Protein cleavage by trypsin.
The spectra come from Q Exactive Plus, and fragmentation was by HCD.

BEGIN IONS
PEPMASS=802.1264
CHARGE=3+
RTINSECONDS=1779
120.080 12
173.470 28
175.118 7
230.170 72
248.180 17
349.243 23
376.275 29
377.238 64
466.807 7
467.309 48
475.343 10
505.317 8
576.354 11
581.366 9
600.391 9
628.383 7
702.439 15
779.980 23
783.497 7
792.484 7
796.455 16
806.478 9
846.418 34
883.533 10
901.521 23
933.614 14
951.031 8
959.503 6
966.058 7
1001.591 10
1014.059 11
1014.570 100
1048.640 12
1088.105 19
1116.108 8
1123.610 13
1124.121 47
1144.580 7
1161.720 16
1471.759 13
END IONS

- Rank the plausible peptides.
  [TMT6plex]-FPEGADINAVLDK[TMT6plex]AEK[TMT6plex] - 99%

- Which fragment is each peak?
  y15²⁺ (1014.570), cleaved tag (230.170), b1 (377.238), y4²⁺ (467.309), b6 (846.418), y1 (376.275), y13²⁺ (901.521), y10²⁺ (779.980), a1 (349.243), p-NH3³⁺ (796.455), y6 (1161.720), y4 (933.614), b12 (1471.759), y5 (1048.640), Imm-F (120.080), y3 (576.354), y6²⁺ (581.366), y2 (505.317), b9 (1144.580), b7 (959.503)